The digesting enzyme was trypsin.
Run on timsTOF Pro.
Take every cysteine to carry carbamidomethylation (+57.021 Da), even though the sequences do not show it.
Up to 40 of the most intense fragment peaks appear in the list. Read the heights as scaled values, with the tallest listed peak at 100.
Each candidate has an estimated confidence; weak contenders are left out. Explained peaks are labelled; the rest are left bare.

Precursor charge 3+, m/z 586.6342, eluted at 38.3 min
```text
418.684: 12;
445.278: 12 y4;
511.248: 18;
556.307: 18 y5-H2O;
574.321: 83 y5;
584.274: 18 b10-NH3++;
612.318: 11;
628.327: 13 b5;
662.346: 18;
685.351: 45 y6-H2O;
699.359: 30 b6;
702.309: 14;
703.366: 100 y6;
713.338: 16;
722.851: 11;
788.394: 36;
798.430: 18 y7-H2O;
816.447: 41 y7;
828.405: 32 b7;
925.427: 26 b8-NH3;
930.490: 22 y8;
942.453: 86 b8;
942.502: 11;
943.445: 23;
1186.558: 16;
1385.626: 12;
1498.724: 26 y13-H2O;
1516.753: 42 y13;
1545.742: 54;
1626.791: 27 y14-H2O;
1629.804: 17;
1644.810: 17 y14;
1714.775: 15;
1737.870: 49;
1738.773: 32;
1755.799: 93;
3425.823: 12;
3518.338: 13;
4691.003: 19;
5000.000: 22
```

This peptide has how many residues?
Residues: 15.

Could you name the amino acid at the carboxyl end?
Lysine (K).

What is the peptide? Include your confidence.
LQKEEAENLEEALNK (high)

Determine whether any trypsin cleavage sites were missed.
Cleavage was missed after K3, for a total of 1.